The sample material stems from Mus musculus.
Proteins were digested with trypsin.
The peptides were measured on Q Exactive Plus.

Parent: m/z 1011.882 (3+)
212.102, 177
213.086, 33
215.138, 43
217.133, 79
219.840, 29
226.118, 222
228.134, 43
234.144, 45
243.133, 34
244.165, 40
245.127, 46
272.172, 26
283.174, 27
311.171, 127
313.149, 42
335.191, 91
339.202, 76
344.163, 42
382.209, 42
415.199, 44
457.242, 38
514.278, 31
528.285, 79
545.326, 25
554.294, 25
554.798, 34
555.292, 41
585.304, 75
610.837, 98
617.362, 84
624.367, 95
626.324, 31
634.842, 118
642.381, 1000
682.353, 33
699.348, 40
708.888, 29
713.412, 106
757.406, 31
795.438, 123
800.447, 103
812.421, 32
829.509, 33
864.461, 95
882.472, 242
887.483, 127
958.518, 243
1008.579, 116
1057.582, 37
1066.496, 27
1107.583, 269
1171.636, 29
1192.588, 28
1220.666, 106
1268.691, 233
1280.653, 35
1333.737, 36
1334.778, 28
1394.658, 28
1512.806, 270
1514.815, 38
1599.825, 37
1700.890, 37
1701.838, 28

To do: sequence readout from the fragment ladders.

The precursor sits at m/z 1011.882 with charge 3+, so the neutral mass is 3032.624 Da.

y ions read from the C-terminal end; the starting point is water plus a proton (19.018):
y2 234.144: +215.126 = possibly K + S (order not shown)
y3 335.191: +101.047 = T
y5 545.326: +210.135 = possibly L/I + P (order not shown)
y6 642.381: +97.055 = P
y7 713.412: +71.031 = A
y8 800.447: +87.035 = S
y9 887.483: +87.036 = S
y10 958.518: +71.035 = A
y11 1057.582: +99.064 = V
y12 1171.636: +114.054 = N
y13 1268.691: +97.055 = P
y15 1512.806: +244.115 = possibly F + P, or L/I + M (order not shown)
y16 1599.825: +87.019 = S
y17 1700.890: +101.065 = T
From the final y ion to the whole peptide (MH+): 1332.74 = a gap that this step does not resolve

b series, read from the N-terminus, beginning at a proton (1.007):
b? 457.242: +456.235 = a gap that this step does not resolve
b? 528.285: +71.043 = A
b? 585.304: +57.019 = G
b? 682.353: +97.049 = P
b? 795.438: +113.085 = L/I
b? 882.472: +87.034 = S
b? 1107.583: +225.111 = possibly P + Q (order not shown)
b? 1220.666: +113.083 = L/I
b? 1333.737: +113.071 = L/I

These steps get as far as [456.235 Da]AGPLS[225.111 Da]LLTS[244.115 Da]PNVASSAP[210.135 Da]T[215.126 Da], leaving the gaps open. L stands for leucine or isoleucine, which have the same mass.

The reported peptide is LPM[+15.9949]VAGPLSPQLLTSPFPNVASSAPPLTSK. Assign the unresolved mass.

- LPM[+15.9949]V: calculated 456.241, observed 456.235
- PQ: calculated 225.111, observed 225.111
- PF: calculated 244.121, observed 244.115
- PL: calculated 210.137, observed 210.135
- SK: calculated 215.127, observed 215.126
Its calculated mass is 3032.626 Da, and the precursor gives 3032.624.

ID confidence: 0.99
Labelled peaks:
212.102: internal PN
215.138: internal LT
217.133: internal PF-CO
226.118: internal PQ
228.134: internal VAG
234.144: y2
245.127: internal PF
311.171: internal PNV
313.149: internal SPQ
335.191: y3
339.202: internal PQL
344.163: internal PM[+15.9949]V
382.209: internal PNVA
415.199: internal PM[+15.9949]VA
457.242: b4
528.285: b5
545.326: y5
555.292: internal PFPNV
585.304: b6
624.367: y6-H2O
626.324: y13-NH3++
634.842: y13++
642.381: y6
682.353: b7
713.412: y7
795.438: b8
800.447: y8
864.461: b9-H2O
882.472: b9
887.483: y9
958.518: y10
1057.582: y11
1107.583: b11
1171.636: y12
1220.666: b12
1268.691: y13
1333.737: b13
1512.806: y15
1599.825: y16
1700.890: y17